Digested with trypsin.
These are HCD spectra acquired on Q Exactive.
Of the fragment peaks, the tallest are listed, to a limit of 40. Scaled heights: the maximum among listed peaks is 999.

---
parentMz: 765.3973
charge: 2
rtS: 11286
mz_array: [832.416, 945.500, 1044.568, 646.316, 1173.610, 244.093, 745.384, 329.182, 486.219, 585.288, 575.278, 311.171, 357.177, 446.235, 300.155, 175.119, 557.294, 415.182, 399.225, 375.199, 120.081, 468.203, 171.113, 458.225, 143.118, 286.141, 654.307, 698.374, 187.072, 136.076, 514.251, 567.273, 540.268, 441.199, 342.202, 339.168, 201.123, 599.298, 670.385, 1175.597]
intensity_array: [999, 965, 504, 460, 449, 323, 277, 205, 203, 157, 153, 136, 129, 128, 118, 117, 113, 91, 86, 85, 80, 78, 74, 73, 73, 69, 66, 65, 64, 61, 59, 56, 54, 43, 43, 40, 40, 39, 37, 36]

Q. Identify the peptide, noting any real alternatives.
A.
- ENLDLSLVDQVER 95%

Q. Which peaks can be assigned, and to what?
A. y1 175.119, int. LS 201.123, b2 244.093, a3 329.182, b3-H2O 339.168, int. LDL 342.202, b3 357.177, a5 557.294, b5-H2O 567.273, b5 585.288, y5 646.316, b6-H2O 654.307, y6 745.384, y8 945.500, y10 1173.610